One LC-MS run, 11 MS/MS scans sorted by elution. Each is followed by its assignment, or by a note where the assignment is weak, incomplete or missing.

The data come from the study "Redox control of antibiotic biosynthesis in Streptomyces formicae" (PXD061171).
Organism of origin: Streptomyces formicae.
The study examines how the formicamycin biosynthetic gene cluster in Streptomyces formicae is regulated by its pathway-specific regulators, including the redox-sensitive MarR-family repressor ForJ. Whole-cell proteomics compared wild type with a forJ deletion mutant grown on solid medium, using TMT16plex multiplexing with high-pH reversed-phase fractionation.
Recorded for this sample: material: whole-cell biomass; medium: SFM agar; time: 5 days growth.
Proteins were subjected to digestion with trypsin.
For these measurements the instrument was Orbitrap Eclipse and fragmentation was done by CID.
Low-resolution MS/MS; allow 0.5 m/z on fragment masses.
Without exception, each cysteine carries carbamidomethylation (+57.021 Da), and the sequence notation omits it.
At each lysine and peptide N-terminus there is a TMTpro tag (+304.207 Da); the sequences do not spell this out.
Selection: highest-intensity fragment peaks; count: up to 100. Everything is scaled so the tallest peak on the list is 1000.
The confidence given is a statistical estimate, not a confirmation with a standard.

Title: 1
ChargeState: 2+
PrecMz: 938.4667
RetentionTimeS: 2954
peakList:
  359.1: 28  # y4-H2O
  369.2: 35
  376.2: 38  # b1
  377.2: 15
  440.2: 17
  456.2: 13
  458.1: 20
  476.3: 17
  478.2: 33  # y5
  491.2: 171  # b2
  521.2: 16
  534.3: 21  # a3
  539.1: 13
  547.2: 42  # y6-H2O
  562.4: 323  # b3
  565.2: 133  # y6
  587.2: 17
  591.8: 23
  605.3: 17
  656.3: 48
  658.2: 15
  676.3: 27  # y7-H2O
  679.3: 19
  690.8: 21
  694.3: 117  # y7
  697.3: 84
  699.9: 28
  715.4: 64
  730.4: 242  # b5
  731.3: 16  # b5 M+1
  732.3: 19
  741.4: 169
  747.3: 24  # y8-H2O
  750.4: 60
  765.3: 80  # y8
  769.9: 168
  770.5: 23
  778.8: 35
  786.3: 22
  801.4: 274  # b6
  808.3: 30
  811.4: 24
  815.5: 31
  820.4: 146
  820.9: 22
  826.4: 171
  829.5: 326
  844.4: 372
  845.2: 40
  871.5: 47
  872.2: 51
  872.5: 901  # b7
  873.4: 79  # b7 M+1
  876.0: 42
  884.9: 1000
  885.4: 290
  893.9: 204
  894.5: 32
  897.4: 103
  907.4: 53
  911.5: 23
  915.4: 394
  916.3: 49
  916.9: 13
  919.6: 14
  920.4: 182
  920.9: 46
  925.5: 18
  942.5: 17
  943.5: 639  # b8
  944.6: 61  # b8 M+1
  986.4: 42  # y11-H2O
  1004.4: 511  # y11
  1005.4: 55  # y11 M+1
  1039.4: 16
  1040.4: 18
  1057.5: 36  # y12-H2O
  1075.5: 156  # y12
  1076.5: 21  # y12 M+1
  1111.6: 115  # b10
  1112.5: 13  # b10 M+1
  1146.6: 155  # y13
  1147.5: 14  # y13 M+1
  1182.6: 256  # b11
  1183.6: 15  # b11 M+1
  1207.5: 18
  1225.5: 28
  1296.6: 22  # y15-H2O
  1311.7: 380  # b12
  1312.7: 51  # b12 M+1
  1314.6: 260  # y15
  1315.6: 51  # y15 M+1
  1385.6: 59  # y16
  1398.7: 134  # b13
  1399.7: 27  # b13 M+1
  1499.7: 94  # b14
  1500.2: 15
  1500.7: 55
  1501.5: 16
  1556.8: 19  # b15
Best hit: ADAPAAAAPAAESTGTEA [firm, 99%]

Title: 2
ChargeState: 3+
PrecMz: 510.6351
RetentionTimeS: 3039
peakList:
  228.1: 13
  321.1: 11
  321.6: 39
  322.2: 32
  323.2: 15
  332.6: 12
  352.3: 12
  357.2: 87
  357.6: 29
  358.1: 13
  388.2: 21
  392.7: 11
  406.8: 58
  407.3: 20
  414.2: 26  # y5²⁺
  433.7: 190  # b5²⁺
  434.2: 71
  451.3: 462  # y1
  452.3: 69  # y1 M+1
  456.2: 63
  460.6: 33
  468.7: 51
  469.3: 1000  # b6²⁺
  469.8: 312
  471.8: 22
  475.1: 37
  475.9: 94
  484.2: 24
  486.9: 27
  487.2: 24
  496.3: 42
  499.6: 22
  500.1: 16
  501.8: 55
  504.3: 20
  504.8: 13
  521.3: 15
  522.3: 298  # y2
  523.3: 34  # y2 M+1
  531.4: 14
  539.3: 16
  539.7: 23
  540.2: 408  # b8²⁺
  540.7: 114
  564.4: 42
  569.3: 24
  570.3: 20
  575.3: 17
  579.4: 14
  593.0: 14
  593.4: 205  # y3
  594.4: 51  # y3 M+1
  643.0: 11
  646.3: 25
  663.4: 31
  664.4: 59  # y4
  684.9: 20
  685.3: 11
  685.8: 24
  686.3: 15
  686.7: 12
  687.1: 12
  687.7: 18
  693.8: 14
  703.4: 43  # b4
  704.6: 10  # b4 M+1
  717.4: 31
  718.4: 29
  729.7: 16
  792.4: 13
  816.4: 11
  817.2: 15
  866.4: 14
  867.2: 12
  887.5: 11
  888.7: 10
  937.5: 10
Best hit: GQVNYAAAK [firm, 99%]

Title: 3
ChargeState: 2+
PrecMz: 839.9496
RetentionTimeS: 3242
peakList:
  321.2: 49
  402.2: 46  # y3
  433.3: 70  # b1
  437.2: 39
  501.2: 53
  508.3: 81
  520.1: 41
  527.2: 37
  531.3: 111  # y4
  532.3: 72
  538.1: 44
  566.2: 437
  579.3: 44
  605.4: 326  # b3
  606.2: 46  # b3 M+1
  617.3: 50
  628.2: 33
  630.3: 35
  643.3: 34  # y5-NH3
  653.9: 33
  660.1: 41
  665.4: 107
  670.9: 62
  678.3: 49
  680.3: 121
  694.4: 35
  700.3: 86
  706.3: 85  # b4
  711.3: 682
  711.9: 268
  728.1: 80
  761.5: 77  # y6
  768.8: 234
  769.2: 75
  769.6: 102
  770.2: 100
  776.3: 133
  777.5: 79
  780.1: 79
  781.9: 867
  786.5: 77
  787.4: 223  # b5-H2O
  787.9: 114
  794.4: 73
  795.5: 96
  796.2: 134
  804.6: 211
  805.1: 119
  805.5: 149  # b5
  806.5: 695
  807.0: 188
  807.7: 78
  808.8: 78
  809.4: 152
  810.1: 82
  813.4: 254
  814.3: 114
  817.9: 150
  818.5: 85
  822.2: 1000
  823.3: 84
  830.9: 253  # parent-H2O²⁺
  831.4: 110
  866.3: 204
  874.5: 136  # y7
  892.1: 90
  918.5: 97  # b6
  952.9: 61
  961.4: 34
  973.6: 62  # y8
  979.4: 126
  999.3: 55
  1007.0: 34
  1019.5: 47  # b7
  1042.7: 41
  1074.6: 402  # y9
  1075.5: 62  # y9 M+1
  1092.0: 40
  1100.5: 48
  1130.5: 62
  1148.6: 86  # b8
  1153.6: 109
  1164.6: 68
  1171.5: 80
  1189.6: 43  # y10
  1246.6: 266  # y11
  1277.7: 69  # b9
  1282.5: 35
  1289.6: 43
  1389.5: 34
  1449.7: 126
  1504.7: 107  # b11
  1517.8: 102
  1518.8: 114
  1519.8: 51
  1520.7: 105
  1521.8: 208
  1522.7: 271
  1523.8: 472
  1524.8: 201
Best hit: QGDTVLTEEQVR [firm, 99%]

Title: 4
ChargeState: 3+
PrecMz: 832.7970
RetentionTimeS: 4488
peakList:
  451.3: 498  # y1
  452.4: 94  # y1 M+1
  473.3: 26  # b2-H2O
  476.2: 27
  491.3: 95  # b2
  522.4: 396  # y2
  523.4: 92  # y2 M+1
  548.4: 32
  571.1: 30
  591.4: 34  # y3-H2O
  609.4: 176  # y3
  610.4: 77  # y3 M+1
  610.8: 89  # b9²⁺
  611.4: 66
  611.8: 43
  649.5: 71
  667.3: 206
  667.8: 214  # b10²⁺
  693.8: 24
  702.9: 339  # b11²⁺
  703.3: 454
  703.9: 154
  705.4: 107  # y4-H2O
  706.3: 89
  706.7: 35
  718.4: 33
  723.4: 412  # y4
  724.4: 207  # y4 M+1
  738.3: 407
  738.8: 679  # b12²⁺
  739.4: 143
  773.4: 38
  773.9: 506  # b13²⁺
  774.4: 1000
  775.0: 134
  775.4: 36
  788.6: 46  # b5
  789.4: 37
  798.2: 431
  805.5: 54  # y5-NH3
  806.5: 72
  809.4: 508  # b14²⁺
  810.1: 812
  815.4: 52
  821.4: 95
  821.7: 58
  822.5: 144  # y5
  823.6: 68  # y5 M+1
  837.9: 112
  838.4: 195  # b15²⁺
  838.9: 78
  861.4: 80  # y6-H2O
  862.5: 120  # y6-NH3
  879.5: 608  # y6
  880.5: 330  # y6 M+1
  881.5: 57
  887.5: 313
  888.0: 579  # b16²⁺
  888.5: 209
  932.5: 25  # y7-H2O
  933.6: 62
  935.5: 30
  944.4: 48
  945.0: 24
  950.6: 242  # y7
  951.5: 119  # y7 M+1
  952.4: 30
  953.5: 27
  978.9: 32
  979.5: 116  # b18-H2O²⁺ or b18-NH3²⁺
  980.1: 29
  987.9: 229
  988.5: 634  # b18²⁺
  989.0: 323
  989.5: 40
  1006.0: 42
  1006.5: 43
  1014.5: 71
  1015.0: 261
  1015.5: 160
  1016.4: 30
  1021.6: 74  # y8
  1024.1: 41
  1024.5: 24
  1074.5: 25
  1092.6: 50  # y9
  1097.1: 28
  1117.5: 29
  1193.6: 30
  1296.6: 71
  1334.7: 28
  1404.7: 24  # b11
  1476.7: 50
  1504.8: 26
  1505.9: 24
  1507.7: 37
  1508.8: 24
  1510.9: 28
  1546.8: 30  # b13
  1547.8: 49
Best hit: SVPTVSSEELAAAAGVNSAK [firm, 99%]

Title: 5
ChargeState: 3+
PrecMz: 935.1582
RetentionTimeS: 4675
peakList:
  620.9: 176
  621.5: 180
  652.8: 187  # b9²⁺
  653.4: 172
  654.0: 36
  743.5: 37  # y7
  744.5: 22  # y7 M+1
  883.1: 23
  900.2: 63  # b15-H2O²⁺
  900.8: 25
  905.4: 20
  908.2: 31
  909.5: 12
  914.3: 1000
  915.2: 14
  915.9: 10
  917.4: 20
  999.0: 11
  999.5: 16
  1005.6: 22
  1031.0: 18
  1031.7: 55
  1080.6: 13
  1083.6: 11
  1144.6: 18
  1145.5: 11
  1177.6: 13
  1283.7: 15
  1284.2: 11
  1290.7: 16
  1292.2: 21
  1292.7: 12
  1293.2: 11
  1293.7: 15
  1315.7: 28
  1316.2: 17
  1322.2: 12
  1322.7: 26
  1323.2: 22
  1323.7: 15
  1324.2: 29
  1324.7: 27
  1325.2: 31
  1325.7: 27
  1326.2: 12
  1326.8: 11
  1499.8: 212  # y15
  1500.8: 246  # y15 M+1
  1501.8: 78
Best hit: M[+15.9949]ANVSLRPDPGGLSTEDLIAGVDR [tentative, 40%] or none of these [tentative, 60%]

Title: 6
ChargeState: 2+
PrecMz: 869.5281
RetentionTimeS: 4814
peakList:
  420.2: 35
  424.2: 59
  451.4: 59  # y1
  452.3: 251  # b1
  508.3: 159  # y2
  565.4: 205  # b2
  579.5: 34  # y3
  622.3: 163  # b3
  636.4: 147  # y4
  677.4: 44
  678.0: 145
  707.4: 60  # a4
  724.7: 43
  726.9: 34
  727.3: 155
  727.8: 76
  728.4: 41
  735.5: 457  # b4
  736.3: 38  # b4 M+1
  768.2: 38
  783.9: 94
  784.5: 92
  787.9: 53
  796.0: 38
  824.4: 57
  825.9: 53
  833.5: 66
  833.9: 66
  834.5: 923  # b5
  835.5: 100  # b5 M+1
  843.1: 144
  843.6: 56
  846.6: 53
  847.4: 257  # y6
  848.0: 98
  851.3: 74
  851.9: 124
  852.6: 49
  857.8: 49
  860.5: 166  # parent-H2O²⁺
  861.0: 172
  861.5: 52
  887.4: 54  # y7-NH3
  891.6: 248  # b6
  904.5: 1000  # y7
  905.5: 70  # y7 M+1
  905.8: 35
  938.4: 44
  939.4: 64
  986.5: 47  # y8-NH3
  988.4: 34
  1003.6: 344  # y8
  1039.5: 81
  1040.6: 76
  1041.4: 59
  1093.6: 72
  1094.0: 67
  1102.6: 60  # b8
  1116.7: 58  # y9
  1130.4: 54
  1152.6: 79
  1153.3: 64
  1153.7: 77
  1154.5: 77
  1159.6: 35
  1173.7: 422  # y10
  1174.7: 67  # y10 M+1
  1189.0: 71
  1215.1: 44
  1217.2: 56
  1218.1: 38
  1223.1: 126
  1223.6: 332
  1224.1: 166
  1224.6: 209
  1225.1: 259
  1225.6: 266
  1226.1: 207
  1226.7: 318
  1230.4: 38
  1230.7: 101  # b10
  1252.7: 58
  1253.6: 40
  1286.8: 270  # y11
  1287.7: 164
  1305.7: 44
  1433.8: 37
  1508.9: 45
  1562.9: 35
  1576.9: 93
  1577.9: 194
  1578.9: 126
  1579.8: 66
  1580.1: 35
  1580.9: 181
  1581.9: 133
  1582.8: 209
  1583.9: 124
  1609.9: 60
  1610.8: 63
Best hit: FIGLVGPNGAGK [firm, 99%]

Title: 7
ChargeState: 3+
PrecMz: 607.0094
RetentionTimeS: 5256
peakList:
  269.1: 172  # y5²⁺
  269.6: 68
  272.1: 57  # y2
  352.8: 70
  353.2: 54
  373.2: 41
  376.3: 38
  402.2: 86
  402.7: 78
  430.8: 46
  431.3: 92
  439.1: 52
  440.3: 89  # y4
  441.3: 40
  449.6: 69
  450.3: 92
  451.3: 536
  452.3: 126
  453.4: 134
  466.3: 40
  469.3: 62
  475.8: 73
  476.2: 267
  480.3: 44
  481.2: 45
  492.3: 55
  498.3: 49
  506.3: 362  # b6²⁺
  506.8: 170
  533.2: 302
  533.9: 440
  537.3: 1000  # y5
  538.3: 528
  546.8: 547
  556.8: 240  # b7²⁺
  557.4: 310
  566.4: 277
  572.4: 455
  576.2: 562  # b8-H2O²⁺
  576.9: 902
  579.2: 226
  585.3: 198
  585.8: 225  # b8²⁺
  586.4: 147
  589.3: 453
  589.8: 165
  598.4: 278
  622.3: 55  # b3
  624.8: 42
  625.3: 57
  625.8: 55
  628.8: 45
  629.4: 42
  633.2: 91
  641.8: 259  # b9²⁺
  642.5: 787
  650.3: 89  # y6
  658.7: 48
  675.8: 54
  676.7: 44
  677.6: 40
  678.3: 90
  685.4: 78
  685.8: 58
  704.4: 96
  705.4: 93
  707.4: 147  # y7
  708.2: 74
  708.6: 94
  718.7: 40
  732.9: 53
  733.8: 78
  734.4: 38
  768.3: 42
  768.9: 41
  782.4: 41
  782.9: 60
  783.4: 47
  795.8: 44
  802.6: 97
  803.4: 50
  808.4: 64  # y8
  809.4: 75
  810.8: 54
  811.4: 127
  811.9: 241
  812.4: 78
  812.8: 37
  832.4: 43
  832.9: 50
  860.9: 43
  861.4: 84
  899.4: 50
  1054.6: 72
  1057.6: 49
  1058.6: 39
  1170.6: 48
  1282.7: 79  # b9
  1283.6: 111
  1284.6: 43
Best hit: LGM[+15.9949]FELTGLPPAPR [good, 90%]

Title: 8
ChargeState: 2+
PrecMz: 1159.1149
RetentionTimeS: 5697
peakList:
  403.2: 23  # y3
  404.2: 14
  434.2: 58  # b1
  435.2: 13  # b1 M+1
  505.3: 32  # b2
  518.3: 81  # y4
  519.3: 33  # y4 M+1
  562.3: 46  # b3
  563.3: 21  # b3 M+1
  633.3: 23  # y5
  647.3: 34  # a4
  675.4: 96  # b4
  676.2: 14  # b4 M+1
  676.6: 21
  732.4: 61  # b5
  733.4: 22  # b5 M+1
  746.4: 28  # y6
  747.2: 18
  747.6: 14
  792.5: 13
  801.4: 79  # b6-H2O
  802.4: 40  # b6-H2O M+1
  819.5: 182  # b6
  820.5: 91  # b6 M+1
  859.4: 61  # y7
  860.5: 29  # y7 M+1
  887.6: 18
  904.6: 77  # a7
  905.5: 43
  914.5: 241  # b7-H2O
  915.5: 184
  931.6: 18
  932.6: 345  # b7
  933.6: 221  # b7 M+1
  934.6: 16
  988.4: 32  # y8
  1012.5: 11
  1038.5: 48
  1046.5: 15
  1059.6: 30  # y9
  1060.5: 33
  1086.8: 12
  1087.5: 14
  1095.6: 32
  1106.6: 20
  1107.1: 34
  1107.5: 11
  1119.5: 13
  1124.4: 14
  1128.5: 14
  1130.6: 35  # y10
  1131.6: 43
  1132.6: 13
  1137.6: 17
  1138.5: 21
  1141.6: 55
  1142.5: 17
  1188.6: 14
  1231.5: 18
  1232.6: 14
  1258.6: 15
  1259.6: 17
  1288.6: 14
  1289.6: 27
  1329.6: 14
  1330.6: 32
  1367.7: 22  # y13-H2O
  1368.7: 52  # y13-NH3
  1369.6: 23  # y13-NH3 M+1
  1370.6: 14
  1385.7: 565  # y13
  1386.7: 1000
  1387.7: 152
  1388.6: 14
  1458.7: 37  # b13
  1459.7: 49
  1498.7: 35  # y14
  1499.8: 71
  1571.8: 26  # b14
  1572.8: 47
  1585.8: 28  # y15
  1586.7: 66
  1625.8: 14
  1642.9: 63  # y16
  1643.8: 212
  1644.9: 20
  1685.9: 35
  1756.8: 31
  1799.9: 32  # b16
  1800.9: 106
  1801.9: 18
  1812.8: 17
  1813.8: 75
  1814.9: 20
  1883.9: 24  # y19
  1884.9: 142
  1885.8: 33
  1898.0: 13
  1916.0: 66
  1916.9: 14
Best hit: EAGLGSIPGTAAEILDDEVR [firm, 99%]

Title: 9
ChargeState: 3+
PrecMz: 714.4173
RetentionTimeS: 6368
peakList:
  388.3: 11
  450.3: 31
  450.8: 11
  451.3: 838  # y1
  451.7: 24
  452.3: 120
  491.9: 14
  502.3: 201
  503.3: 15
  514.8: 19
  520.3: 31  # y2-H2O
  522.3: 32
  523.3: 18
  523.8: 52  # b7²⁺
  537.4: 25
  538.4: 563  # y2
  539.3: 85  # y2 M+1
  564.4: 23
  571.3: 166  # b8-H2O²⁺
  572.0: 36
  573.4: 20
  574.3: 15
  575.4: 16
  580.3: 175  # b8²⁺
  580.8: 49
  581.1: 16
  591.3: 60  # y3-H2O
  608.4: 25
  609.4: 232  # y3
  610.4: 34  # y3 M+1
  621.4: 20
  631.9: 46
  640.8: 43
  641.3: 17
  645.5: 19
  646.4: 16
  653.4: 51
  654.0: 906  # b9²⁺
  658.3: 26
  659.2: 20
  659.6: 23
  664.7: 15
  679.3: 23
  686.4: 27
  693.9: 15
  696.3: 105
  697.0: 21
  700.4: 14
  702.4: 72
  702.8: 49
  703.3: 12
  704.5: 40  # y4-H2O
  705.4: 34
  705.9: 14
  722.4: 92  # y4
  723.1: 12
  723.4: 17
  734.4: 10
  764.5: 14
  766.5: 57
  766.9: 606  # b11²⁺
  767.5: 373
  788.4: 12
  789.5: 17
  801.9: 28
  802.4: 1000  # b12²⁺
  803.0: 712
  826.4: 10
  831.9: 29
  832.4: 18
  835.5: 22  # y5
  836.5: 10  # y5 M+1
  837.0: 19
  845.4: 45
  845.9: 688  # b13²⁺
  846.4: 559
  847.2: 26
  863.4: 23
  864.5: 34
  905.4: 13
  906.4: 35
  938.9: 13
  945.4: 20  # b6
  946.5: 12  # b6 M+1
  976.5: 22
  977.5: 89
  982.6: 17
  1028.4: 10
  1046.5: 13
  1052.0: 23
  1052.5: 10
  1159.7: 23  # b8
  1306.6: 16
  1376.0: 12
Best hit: DLDPAETLFIIASK [firm, 99%]

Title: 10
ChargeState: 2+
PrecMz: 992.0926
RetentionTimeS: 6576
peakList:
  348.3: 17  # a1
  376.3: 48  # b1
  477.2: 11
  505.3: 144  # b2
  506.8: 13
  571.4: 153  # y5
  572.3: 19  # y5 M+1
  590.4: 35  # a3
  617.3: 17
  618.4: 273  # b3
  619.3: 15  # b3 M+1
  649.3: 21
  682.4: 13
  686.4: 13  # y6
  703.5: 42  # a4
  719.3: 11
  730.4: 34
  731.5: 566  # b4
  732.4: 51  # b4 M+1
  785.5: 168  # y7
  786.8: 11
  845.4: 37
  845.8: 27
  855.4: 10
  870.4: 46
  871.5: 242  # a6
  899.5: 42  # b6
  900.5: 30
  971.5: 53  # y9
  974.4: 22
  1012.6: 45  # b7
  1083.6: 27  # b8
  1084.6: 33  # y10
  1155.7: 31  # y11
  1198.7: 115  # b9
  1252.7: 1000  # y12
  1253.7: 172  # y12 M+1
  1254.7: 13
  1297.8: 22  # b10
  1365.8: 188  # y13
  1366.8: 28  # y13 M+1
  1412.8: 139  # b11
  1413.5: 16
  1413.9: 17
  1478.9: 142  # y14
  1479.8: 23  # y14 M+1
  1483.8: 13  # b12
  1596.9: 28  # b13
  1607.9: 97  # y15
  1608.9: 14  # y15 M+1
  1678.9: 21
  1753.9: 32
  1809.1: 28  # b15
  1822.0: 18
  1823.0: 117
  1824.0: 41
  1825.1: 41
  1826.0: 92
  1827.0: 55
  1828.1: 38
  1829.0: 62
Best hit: AELLPAIADVDAILVR [firm, 99%]

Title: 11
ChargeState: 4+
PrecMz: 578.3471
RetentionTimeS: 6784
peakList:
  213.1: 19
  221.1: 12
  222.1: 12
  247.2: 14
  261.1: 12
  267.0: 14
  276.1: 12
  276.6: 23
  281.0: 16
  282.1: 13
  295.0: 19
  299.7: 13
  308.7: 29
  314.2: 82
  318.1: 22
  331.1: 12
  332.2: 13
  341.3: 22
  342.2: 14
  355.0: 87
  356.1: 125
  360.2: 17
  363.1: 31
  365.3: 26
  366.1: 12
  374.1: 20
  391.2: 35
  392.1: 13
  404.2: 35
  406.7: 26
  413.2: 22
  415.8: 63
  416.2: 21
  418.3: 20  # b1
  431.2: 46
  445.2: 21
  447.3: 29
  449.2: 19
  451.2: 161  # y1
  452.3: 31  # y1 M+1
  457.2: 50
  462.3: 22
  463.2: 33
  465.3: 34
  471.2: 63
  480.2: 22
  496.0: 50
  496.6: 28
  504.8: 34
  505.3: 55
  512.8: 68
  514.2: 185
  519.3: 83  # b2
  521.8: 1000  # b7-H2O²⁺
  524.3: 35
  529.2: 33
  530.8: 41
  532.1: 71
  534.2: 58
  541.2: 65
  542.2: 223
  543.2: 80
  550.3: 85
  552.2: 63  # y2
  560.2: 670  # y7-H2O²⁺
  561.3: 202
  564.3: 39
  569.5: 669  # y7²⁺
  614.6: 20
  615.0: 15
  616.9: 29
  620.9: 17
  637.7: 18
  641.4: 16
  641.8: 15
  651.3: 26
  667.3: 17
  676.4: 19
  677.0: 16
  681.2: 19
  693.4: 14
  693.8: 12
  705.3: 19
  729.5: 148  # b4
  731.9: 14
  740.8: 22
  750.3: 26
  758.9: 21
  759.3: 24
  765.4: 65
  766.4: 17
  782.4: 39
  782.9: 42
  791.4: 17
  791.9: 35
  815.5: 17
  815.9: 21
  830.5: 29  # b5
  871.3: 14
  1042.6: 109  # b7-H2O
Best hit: LTPITETLTELLETK [firm, 99%]